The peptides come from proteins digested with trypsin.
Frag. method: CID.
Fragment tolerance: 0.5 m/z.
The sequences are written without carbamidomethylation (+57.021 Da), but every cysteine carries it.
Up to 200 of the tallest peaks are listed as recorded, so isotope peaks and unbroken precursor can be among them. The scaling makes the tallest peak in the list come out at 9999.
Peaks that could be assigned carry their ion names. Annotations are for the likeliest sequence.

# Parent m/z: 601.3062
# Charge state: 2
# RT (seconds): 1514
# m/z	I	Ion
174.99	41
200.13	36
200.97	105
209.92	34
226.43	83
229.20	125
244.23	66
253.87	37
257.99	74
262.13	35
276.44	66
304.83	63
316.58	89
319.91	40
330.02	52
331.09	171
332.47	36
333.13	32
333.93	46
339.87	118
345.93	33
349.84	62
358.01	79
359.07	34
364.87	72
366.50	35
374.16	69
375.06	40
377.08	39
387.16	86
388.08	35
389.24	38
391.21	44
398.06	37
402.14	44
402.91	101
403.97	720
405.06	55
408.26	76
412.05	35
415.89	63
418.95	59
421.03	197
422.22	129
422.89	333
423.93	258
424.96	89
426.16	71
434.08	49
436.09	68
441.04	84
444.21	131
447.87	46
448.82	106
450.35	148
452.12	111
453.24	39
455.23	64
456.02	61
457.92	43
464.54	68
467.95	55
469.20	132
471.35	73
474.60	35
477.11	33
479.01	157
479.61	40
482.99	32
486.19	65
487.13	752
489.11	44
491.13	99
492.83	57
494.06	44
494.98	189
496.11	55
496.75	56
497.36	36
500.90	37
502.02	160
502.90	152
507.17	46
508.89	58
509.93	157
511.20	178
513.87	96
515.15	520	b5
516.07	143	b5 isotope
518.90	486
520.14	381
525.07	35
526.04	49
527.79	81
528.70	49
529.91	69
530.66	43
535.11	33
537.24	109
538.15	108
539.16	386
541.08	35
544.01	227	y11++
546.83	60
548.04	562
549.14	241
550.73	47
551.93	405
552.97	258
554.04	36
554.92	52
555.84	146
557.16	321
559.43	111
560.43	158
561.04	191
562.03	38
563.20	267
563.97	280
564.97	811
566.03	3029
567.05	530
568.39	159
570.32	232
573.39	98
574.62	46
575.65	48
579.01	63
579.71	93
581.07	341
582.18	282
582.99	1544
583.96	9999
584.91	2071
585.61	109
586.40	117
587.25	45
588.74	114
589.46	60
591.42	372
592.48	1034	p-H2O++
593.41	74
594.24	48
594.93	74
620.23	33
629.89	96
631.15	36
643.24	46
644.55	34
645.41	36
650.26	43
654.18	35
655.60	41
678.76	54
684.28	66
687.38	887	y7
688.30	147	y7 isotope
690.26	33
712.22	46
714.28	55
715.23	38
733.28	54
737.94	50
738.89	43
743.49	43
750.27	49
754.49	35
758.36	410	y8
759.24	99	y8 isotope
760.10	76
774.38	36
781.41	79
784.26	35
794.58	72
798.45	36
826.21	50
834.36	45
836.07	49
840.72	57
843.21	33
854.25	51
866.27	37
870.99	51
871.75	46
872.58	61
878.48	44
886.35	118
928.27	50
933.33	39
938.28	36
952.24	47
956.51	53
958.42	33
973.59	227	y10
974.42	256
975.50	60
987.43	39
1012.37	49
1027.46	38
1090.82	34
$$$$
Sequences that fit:
- DISQAPSTASPK (0.85)
Modifications: none
Formula: C50H84N14O20
Calculated monoisotopic mass: 1200.5986 Da
Precursor mass error: -0.7 ppm
Cleavages seen: 4 of 11
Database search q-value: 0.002
Order not shown by the fragments: S3-Q4, P6-K12